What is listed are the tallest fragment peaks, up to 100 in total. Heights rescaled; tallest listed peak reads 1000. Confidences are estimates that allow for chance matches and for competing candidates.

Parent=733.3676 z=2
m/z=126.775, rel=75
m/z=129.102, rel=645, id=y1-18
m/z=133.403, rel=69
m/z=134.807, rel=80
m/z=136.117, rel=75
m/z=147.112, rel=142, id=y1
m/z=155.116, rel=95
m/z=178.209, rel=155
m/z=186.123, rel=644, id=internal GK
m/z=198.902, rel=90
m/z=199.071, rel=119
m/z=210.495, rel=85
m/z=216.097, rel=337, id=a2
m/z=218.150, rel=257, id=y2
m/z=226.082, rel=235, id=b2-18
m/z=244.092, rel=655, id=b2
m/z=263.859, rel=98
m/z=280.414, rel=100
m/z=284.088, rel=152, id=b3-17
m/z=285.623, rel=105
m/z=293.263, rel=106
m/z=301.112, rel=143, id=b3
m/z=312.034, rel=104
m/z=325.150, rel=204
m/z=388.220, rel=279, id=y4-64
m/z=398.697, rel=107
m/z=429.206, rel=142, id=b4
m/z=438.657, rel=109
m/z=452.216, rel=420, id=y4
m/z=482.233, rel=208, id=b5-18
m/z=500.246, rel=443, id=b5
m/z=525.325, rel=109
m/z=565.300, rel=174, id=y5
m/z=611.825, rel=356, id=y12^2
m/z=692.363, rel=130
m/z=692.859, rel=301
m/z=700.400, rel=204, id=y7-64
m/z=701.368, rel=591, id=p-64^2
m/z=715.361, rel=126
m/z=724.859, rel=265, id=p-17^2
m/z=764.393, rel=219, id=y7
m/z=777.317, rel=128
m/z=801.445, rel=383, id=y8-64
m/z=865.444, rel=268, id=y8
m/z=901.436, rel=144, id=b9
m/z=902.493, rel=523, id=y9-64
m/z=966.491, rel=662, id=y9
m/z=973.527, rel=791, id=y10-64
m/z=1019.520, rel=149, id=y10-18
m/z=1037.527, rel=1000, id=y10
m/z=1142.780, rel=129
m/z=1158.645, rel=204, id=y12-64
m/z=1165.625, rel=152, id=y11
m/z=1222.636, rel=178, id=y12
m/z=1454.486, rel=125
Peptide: NEGKATTAQISM(ox)AK
Chance of being right: 99%
Explained intensity: 80%
Backbone bonds with an ion: 10 of 13
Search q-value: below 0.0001
From protein: glutaryl-CoA dehydrogenase (ETF) (Fjoh_1290, A5FKE5)
Location: 315-328
Species: Flavobacterium johnsoniae

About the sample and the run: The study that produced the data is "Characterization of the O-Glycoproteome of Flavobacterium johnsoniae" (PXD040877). Taxonomy: Flavobacterium johnsoniae UW101. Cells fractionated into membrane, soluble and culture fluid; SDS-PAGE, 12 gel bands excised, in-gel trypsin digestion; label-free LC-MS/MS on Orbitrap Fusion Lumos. Sample details: strain: UW101; extract: SDS-PAGE gel bands, trypsin digest. Enzyme used for proteolysis: trypsin. The mass spectrometer was Orbitrap Fusion Lumos.